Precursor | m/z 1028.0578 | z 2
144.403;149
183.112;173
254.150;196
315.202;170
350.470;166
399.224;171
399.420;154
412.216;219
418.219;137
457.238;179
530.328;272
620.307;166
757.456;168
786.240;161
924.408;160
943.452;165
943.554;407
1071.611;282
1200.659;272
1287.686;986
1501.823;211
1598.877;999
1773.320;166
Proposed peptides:
1. LSAANPTLSEQSVNILLER, 0.90
Modified residues: none
Molecular formula: C88H151N25O31
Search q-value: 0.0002
Assigned peaks: b2-H2O (183.112), b3-H2O (254.150), internal-PTLS (399.224), b5 (457.238), y4 (530.328), y6 (757.456), y8 (943.554), y9 (1071.611), y10 (1200.659), y11 (1287.686), y13 (1501.823), y14 (1598.877)

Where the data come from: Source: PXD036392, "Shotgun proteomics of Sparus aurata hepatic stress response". Sample organism: Sparus aurata. Digestion: trypsin. Instrument: Q Exactive.